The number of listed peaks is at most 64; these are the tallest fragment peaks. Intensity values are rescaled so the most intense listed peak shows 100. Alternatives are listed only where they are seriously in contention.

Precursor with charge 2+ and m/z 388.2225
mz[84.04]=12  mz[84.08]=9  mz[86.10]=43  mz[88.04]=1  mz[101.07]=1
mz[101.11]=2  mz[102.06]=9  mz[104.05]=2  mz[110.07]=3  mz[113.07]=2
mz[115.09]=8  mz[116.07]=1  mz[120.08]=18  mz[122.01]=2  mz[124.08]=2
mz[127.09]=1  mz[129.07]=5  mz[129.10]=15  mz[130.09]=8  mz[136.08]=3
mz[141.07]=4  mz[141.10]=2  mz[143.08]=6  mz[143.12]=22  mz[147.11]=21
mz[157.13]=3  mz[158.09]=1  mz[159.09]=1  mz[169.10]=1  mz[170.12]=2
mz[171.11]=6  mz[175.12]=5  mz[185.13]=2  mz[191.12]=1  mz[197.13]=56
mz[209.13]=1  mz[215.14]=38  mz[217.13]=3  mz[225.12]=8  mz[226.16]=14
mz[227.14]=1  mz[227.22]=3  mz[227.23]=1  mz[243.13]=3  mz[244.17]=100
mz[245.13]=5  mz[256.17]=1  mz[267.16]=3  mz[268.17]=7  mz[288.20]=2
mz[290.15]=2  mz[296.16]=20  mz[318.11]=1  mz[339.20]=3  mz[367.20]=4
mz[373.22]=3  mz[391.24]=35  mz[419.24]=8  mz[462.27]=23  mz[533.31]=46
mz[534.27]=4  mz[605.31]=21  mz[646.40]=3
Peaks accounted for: 147.11 is y1 +K, 244.17 is y2 +P, 391.24 is y3 +F, 462.27 is y4 +A, 533.31 is y5 +A, 267.16 is y5^2+, 646.40 is y6 +L, 243.13 is b2 +EL, 129.10 is y1-H2O, 130.09 is y1-NH3, 226.16 is y2-H2O, 227.14 is y2-NH3, 373.22 is y3-H2O, 225.12 is b2-H2O, 296.16 is b3-H2O, 367.20 is b4-H2O, 102.06 is a1, 215.14 is a2, 115.09 is internal AA-CO, 143.08 is internal AA, 157.13 is internal LA-CO, 185.13 is internal LA, 217.13 is internal FP-CO, 245.13 is internal FP, 256.17 is internal LAA, 290.15 is internal AAF, 84.04 is Imm-E-H2O, 84.08 is Imm-K-NH3, 86.10 is Imm-L/I, 101.11 is Imm-K, 120.08 is Imm-F
Best hit: ELAAFPK
Probability: 0.99
Molecular formula: C37H58N8O10; Theoretical neutral mass: 774.4276 Da; Precursor error: +3.7 ppm; Bonds covered: 6 of 6; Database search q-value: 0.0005; Source protein: Leucine-rich repeat-containing protein 59 (lrrc59, Q6NWG1); Protein positions: 32-38; Taxon: Danio rerio; Observed mass: 774.430 Da; Stretches of unproven order: none

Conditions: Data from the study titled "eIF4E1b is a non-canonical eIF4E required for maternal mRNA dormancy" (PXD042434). The origin of the sample is Danio rerio. Proteins were proteolysed with trypsin. Spectra were acquired by HCD fragmentation.